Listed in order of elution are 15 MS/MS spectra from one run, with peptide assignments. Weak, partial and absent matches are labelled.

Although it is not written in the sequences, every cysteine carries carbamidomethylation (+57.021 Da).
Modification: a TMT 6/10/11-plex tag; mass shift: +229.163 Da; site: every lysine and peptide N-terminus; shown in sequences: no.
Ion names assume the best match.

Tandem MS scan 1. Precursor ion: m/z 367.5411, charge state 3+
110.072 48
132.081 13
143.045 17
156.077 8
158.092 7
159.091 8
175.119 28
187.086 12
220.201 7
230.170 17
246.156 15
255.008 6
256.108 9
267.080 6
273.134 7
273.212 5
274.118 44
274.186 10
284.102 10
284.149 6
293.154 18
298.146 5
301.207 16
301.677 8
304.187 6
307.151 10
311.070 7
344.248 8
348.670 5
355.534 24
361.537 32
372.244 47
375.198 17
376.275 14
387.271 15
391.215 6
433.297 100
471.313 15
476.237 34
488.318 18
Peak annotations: y1+ 175.119; y2+ 274.186; y3+ 387.271; y4+ 488.318; b2+ 476.237; b3++ 307.151; y1-NH3+ 158.092; y5-H2O++ 304.187; b3-H2O++ 298.146; b4-H2O++ 348.670; parent-H2O+++ 361.537; H immonium 110.072; intact tag 230.170
ID: MN[Deamidated]HTLVR 0.95
Modified residues: deamidation on N2 | Cleavages seen: 5 of 6 | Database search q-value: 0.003

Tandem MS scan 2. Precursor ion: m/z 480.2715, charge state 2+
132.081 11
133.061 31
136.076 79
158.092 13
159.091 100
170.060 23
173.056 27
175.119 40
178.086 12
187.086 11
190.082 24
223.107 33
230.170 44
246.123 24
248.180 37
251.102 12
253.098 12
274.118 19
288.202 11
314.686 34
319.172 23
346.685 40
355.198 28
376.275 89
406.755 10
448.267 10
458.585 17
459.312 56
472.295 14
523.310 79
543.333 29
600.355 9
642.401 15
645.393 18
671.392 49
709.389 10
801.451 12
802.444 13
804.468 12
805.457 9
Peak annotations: y1+ 133.061; y2+ 190.082; b2+ 472.295; b3+ 543.333; b4+ 671.392; y2-NH3+ 173.056; intact tag 230.170
ID: EIAQVGN 0.98
Modified residues: only the fixed ones | Cleavages seen: 5 of 6 | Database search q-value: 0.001 | Specificity: one end was not made by the enzyme

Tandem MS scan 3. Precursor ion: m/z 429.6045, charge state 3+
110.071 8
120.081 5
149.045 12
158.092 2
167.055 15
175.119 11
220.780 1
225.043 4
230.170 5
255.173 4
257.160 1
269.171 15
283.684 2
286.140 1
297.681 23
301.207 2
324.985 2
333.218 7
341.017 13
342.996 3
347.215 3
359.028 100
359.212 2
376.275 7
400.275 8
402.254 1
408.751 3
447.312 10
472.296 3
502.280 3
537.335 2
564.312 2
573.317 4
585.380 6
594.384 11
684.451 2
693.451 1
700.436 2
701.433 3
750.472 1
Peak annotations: y1+ 376.275; y2+ 447.312; y3+ 594.384; y4+ 693.451; y5+ 750.472; b1+ 301.207; b2+ 400.275; b3+ 537.335; b3++ 269.171; b4++ 297.681; b5++ 347.215; H immonium 110.071; F immonium 120.081; intact tag 230.170
ID: AVHGVFAK 0.99
Modified residues: only the fixed ones | Cleavages seen: 7 of 7 | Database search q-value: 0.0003 | Specificity: one end was not made by the enzyme

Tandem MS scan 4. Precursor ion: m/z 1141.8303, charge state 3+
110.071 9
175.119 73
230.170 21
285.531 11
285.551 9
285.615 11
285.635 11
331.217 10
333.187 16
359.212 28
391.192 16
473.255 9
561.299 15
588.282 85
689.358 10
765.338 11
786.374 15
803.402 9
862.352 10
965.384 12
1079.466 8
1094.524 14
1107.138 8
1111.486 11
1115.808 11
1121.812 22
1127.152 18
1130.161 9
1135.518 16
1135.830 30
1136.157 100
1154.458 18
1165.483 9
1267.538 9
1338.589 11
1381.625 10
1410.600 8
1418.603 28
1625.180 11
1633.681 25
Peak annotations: no assignments
ID: no reliable match

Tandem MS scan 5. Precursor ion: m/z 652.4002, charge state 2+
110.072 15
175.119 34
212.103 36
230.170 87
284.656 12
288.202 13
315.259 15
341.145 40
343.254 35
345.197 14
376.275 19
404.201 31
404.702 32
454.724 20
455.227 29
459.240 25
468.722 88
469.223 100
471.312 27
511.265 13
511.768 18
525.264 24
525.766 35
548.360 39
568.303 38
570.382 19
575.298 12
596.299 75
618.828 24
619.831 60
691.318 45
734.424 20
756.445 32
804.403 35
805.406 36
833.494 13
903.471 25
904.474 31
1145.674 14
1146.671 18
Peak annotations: y1+ 376.275; y3+ 548.360; y5+ 734.424; y6+ 833.494; b1+ 343.254; b2+ 471.312; b3+ 570.382; b5+ 756.445; a1+ 315.259; intact tag 230.170
ID: LQVADATK 0.90
Modified residues: only the fixed ones | Cleavages seen: 5 of 7 | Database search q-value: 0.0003 | Specificity: one end was not made by the enzyme

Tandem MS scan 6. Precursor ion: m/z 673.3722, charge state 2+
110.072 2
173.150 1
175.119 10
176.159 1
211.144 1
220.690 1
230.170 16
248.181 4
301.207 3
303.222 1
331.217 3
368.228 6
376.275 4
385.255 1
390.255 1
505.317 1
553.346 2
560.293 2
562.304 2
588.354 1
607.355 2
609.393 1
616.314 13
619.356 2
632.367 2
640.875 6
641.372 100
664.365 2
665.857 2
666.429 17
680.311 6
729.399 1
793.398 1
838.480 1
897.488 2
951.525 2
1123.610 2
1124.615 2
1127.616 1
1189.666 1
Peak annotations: y1+ 175.119; y3+ 385.255; y5+ 553.346; y6+ 666.429; b1+ 331.217; b4+ 680.311; b5+ 793.398; y3-NH3+ 368.228; y9-CH4SO+ 951.525; b4-CH4SO+ 616.314; b5-CH4SO+ 729.399; b7-CH4SO+ 897.488; a1+ 303.222; a2+ 390.255; parent-CH4SO++ 641.372; parent-H2O++ 664.365; intact tag 230.170
ID: TSM[Oxidation]DLPAPLR 0.99
Modified residues: oxidation on M3 | Cleavages seen: 5 of 9 | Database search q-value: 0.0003 | Specificity: one end was not made by the enzyme

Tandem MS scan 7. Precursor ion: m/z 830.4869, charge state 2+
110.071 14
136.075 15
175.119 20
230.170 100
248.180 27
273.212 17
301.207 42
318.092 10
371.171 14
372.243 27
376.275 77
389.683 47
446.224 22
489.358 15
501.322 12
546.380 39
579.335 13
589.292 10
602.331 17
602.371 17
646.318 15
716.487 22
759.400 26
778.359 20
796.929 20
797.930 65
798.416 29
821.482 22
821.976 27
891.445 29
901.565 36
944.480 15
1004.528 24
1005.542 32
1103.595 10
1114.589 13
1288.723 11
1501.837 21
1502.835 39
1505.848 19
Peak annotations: y1+ 376.275; y2+ 489.358; y3+ 546.380; y5+ 716.487; y7+ 901.565; y11+ 1288.723; b1+ 301.207; b2+ 372.243; b4+ 589.292; b5+ 646.318; b6+ 759.400; b8+ 944.480; b10+ 1114.589; b7-H2O+ 798.416; a1+ 273.212; parent-H2O++ 821.482; parent-NH3++ 821.976; intact tag 230.170
ID: AAGCGIGQGLGLK 0.99
Modified residues: only the fixed ones | Cleavages seen: 9 of 12 | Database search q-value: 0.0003 | Specificity: one end was not made by the enzyme

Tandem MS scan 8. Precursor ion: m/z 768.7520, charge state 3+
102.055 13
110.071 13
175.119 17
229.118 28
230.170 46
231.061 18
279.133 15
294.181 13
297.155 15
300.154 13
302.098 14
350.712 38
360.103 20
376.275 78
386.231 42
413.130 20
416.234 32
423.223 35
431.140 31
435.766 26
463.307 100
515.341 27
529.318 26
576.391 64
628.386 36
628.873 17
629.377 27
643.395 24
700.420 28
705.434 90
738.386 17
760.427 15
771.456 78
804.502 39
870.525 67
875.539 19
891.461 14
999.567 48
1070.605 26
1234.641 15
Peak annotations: y1+ 376.275; y2+ 463.307; y3+ 576.391; y4+ 705.434; y5+ 804.502; y6+ 875.539; y9+ 1234.641; b3+ 515.341; b4+ 643.395; b5+ 700.420; b6+ 771.456; b7+ 870.525; b8+ 999.567; b9+ 1070.605; internal-VE 229.118; internal-N[Deamidated]D 231.061; internal-AVE 300.154; internal-AN[Deamidated]D 302.098; internal-N[Deamidated]DE 360.103; internal-EAN[Deamidated]D 431.140; E immonium 102.055; intact tag 230.170
ID: TAIQGAVEAN[Deamidated]DEAVELSK 0.90
Modified residues: deamidation on N10 | Cleavages seen: 13 of 17 | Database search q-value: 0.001

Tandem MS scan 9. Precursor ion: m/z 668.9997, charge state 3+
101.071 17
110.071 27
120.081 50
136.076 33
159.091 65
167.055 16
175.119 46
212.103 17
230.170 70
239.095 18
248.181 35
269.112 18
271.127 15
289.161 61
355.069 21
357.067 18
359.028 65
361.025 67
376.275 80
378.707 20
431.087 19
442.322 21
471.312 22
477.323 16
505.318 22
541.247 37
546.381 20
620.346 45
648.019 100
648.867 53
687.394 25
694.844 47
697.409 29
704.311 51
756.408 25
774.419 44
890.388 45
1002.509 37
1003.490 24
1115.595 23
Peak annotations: y1+ 175.119; y2+ 289.161; y4+ 541.247; y4++ 271.127; y5+ 704.311; y6+ 890.388; b2+ 471.312; b4+ 687.394; b5+ 774.419; b7+ 1002.509; b8+ 1115.595; b5-H2O+ 756.408; Q immonium 101.071; H immonium 110.071; Y immonium 136.076; W immonium 159.091; intact tag 230.170
ID: QLSESPMLWYHN[Deamidated]NR 0.95
Modified residues: deamidation on N12 | Cleavages seen: 9 of 13 | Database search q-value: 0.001

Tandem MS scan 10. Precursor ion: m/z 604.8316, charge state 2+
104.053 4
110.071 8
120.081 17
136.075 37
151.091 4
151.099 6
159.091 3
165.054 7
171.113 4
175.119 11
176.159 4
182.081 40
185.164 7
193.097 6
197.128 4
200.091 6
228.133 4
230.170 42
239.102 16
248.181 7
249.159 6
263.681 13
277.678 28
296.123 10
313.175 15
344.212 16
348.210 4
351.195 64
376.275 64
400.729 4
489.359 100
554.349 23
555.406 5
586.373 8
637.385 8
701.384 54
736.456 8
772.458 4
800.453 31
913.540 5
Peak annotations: y1+ 182.081; y2+ 239.102; y3+ 296.123; b1+ 344.212; b3+ 554.349; b4+ 701.384; b5+ 800.453; b6+ 913.540; b4-CH4SO+ 637.385; b5-CH4SO+ 736.456; a5+ 772.458; internal-IGG 228.133; M immonium 104.053; Y immonium 136.075; intact tag 230.170
ID: NPLM[Oxidation]VIGGY 0.99
Modified residues: oxidation on M4 | Cleavages seen: 7 of 8 | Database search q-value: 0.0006 | Specificity: one end was not made by the enzyme

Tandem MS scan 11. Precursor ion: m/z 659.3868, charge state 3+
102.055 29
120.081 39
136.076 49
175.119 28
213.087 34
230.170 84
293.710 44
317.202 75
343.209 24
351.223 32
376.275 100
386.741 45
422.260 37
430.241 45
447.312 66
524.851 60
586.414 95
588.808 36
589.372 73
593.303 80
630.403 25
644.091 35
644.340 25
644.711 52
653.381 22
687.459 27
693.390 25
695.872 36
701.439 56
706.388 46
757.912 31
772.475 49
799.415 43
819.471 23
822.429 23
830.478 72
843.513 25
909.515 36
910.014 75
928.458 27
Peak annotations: no assignments
ID: unidentified

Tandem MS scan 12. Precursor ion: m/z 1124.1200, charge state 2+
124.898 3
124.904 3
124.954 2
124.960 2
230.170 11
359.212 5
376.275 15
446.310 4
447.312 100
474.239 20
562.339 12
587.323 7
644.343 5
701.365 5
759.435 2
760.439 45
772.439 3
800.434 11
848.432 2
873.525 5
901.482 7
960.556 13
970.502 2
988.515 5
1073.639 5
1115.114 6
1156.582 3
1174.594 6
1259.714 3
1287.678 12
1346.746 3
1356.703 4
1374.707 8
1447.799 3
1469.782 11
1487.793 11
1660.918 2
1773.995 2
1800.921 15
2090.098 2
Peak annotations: y1+ 376.275; y2+ 447.312; y3+ 562.339; y5+ 760.439; y6+ 873.525; y7+ 960.556; y8+ 1073.639; y9+ 1259.714; y10+ 1346.746; y11+ 1447.799; y14+ 1660.918; y15+ 1773.995; b1+ 359.212; b2+ 474.239; b3+ 587.323; b4+ 644.343; b5+ 701.365; b6+ 800.434; b7+ 901.482; b8+ 988.515; b9+ 1174.594; b10+ 1287.678; b11+ 1374.707; b12+ 1487.793; b15+ 1800.921; b8-H2O+ 970.502; b9-H2O+ 1156.582; b11-H2O+ 1356.703; b12-H2O+ 1469.782; a6+ 772.439; parent-H2O++ 1115.114; intact tag 230.170
ID: EDIGGVTSWISLPTN[Deamidated]AK 0.99
Modified residues: deamidation on N15 | Cleavages seen: 15 of 16 | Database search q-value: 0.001

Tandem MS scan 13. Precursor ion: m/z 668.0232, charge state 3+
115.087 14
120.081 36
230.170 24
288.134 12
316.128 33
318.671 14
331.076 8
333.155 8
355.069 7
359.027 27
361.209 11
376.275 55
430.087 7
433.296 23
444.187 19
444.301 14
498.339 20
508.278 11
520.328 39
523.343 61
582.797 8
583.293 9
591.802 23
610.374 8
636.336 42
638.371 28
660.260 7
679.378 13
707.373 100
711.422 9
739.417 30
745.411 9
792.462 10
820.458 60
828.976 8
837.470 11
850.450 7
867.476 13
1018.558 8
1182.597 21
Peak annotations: y1+ 376.275; y2+ 523.343; y3+ 638.371; y4+ 739.417; y5+ 867.476; y7+ 1182.597; y7++ 591.802; b1+ 361.209; b2+ 508.278; b3+ 636.336; b4+ 707.373; b5+ 820.458; y5-NH3+ 850.450; y7-H2O++ 582.797; y7-NH3++ 583.293; a4+ 679.378; a5+ 792.462; internal-PW[Dioxidation]-CO 288.134; internal-PW[Dioxidation] 316.128; internal-PW[Dioxidation]Q 444.187; internal-PW[Dioxidation]QTD 660.260; F immonium 120.081; intact tag 230.170
ID: MFQALPW[Dioxidation]QTDFK 0.90
Modified residues: dioxidation on W7 | Cleavages seen: 10 of 11 | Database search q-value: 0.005

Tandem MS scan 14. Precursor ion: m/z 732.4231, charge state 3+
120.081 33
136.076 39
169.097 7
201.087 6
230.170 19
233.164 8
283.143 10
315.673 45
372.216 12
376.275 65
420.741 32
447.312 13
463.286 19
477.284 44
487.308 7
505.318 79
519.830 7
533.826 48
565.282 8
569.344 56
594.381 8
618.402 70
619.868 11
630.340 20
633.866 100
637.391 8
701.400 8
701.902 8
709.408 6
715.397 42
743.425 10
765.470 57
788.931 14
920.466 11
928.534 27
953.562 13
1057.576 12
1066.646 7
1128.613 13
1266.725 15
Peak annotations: y1+ 376.275; y2+ 505.318; y3+ 618.402; y4+ 765.470; y5+ 928.534; y6+ 1057.576; y7+ 1128.613; b3+ 630.340; b3++ 315.673; b4+ 743.425; b4++ 372.216; b5++ 420.741; b6+ 953.562; b6++ 477.284; b7+ 1066.646; b7++ 533.826; b8++ 569.344; b9+ 1266.725; b9++ 633.866; b10++ 715.397; b11++ 788.931; y2-H2O+ 487.308; internal-AE 201.087; F immonium 120.081; Y immonium 136.076; intact tag 230.170
ID: REDIPILAEYFLEK with an M+1 precursor 0.99
Modified residues: only the fixed ones | Cleavages seen: 11 of 13 | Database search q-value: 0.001

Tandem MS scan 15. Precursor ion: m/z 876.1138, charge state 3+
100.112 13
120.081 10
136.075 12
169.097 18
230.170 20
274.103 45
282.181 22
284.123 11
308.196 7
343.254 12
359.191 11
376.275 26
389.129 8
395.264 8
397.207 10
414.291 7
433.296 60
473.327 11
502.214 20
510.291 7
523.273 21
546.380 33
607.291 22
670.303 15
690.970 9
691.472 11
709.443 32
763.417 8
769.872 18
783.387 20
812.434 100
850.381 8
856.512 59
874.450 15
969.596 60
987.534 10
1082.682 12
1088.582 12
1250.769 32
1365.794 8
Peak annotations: y4+ 523.273; y7+ 850.381; y13++ 769.872; b3+ 607.291; b6+ 874.450; b7+ 987.534; b8+ 1088.582; F immonium 120.081; intact tag 230.170
ID: DFDPLGLTPPISFFPDDHRPN 0.85
Modified residues: only the fixed ones | Cleavages seen: 6 of 20 | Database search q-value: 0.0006 | Specificity: one end was not made by the enzyme

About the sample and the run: Organism(s): Oceanidesulfovibrio marinus. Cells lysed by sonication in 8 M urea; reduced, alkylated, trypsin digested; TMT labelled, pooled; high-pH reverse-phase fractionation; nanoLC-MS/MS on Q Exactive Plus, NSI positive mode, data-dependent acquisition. The digestion used trypsin. How were the spectra acquired? On Q Exactive Plus, using HCD.